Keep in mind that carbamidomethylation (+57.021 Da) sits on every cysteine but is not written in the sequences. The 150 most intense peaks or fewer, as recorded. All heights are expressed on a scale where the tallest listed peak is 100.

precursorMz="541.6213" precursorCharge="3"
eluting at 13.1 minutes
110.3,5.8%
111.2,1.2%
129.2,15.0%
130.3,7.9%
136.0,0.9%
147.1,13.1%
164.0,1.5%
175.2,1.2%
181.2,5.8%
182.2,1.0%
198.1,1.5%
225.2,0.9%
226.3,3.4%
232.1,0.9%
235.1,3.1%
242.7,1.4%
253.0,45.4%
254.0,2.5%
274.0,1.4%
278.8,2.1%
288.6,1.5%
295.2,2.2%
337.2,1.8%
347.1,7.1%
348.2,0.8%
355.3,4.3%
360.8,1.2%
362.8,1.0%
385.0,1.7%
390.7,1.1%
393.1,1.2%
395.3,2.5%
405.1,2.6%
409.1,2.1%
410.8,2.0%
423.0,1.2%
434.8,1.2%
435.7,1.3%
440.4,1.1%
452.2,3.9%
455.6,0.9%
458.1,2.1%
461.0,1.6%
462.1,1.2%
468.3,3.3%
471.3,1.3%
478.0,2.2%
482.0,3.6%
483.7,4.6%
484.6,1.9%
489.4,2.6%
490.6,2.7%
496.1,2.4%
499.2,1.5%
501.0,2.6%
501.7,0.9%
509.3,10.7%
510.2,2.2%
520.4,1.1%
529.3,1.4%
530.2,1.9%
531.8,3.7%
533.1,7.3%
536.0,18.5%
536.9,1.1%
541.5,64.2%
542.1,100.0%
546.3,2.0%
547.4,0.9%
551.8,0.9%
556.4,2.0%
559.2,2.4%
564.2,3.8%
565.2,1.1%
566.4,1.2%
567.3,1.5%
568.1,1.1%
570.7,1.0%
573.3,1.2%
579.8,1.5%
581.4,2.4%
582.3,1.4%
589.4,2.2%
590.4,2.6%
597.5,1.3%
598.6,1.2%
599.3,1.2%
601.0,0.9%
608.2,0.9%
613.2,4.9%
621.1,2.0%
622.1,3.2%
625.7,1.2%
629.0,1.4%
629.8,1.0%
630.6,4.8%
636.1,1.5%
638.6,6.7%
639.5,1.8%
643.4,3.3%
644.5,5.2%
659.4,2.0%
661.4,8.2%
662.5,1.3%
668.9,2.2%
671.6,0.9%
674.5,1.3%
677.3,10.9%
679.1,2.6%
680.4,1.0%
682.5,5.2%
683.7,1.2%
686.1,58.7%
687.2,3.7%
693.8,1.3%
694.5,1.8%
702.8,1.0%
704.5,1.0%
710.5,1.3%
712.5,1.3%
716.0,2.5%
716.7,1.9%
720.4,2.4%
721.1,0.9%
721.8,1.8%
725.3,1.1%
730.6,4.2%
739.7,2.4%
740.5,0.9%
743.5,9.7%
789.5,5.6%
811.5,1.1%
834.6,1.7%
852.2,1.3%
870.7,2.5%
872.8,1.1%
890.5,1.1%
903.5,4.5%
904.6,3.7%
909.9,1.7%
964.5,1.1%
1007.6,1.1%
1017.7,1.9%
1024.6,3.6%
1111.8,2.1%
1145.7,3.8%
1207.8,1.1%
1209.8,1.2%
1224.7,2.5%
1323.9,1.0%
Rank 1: HDPKELNKQADSIK
Match confidence: 0.99
Competing matches: none found
Formula: C69H115N21O24
Calculated monoisotopic mass: 1621.8424 Da
Precursor mass error: -0.2 ppm
Share of listed intensity explained: 35%
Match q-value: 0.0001
Annotation:
- y1, 147.1
- y3, 347.1
- y5, 533.1
- y6, 661.4
- y7, 789.5
- y8, 903.5
- y10, 1145.7
- y12^2, 686.1
- y13^2, 743.5
- b2, 253.0
- b6, 720.4
- b11^2, 638.6
- b12^2, 682.5
- y1-18, 129.2
- y12-17^2 or y12-18^2, 677.3
- parent-18^3, 536.0
- Imm-H, 110.3
- y6 M+1, 662.5

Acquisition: Origin (species): Methylorubrum extorquens PA1. Experimental condition: strain: PA1; material: bacterial cells. Peptides were generated by digestion with trypsin. Setup: Orbitrap Fusion, HCD. The fragment scans are low resolution (about ±0.5 m/z).